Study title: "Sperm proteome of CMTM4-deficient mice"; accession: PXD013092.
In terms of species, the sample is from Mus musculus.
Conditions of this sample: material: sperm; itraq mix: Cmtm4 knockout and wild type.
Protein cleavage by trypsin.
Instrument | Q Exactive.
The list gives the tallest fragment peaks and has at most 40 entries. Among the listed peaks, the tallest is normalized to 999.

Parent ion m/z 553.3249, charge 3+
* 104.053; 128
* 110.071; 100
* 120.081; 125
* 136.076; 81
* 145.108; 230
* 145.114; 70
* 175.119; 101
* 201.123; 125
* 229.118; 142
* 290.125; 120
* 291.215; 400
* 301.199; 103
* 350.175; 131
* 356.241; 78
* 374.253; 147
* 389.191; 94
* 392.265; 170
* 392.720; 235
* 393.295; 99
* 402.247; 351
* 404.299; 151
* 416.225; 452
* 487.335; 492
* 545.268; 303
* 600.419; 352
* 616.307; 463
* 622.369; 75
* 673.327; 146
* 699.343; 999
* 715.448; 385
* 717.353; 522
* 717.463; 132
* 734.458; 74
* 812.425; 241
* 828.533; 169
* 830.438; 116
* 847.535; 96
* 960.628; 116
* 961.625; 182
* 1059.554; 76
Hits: {"(itraq4)-GVDEATIIDILT(-h2o)K(itraq4)": "probable, 90%"}
Formula: C69[13C]6H128N16[15N]2O23
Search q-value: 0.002
Order taken from the database: G1-V2
Fragment assignments:
- cleaved tag, 145.11
- int. ID-CO, 201.12
- int. ID, 229.12
- y1+, 291.22
- b2+, 301.20
- y2-H2O+, 356.24
- y2+, 374.25
- b3+, 416.23
- y3+, 487.34
- b4+, 545.27
- y4+, 600.42
- b5+, 616.31
- b6-H2O+, 699.34
- y5+, 715.45
- b6+, 717.35
- b7-H2O+, 812.43
- y6+, 828.53
- b7+, 830.44